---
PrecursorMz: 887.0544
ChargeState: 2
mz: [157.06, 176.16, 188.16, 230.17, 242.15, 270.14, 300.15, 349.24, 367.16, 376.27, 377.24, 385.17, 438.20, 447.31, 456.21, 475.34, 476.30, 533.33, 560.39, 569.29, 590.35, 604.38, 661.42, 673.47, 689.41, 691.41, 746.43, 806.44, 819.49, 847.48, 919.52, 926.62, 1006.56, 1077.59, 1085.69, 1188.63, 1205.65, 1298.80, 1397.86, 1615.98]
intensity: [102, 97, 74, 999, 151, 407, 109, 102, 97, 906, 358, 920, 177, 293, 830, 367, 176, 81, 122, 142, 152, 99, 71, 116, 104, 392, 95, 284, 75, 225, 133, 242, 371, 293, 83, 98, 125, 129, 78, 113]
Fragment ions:
* 230.17 = cleaved tag
* 349.24 = a1
* 376.27 = y1
* 377.24 = b1
* 447.31 = y2
* 476.30 = b2
* 533.33 = b3
* 560.39 = y3
* 590.35 = b4
* 661.42 = a5
* 673.47 = y4
* 689.41 = b5
* 746.43 = b6
* 819.49 = a7
* 847.48 = b7
* 926.62 = y7
Proposed sequence: (tmt)-FVGGVGTPGVLIAK(tmt) (99%)
Mods: a TMT 6/10/11-plex tag on the N-terminus and a TMT 6/10/11-plex tag on K14; Chemical formula: C78[13C]8H143N17[15N]2O20; Bond coverage: 11 of 13; Protein's organism: Nematostella vectensis; Order not shown by the fragments: P8-V10

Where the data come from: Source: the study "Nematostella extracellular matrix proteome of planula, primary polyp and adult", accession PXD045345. Material from Nematostella vectensis was analysed. Digestion: trypsin. The data come from Q Exactive.